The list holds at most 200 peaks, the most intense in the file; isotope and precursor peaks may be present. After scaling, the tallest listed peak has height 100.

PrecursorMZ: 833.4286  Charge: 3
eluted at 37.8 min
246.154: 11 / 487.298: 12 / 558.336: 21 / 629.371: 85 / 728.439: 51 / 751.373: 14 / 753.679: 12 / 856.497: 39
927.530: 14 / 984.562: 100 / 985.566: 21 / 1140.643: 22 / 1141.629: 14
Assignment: HKDVDGVSFTGSQGVGAQVAAAAVAR
Estimated probability: 90%
Alternatives: -
Mods: none; Calculated mass: 2497.2673 Da; Cleavages seen: 10 of 25; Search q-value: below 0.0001; From protein: Alpha-ketoglutaric semialdehyde dehydrogenase xylA (xylA, A0A0H3C801); Location: 215-240; Precursor neutral mass: 2497.264 Da
Peak identities:
| m/z | ion |
|---|---|
| 246.154 | y2 |
| 487.298 | y5 |
| 558.336 | y6 |
| 629.371 | y7 |
| 728.439 | y8 |
| 751.373 | b7 |
| 856.497 | y9 |
| 927.530 | y10 |
| 984.562 | y11 |
| 985.566 | y11 M+1 |
| 1140.643 | y13 |

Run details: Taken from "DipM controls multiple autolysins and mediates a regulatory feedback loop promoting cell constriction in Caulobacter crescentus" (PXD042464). The origin of the sample is Caulobacter vibrioides. Recorded for this sample: strain: NA1000 derivative; material: cells; extract: anti-FLAG co-immunoprecipitation after formaldehyde crosslinking. The proteins underwent trypsin digestion. Instrument: Q Exactive Plus, HCD.